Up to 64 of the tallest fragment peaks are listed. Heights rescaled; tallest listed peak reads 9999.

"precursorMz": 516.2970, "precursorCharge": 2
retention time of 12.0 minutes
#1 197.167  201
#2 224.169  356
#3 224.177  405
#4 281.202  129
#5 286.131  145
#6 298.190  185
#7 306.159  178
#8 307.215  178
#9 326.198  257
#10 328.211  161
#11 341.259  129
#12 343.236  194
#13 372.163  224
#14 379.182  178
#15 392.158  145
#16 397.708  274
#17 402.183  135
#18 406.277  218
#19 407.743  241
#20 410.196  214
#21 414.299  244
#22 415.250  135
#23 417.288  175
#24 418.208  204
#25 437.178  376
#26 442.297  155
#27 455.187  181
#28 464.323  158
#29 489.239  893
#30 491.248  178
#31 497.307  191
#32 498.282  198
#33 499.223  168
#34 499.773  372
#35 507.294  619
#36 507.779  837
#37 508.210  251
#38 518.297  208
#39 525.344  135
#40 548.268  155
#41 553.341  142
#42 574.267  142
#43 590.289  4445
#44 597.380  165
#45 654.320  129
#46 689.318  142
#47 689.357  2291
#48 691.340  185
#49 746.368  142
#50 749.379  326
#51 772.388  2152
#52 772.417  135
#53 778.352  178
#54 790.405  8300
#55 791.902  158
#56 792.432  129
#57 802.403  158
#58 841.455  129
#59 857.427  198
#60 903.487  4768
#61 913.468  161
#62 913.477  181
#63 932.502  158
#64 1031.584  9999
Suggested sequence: KLTVTAQDR
Match confidence: 99%
Monoisotopic mass: 1030.5771 Da
Share of listed intensity explained: 79%
Cleavages seen: 6 of 8
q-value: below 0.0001
Residues whose order the peaks leave open: Q7-R9
Ions assigned:
224.177,b2-H2O
343.236,b3
418.208,y3
442.297,b4
489.239,y4
507.294,precursor-H2O++
507.779,precursor-NH3++
525.344,b5-H2O
590.289,y5
689.357,y6
772.388,y7-H2O
790.405,y7
903.487,y8
1031.584,precursor

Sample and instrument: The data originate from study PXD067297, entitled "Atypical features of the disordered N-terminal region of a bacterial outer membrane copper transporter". Organism(s): Caulobacter vibrioides NA1000. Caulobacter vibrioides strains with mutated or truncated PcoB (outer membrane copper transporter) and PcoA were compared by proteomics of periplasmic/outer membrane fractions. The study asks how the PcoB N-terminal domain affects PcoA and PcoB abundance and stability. Digestion: trypsin. Spectra were acquired on timsTOF Pro.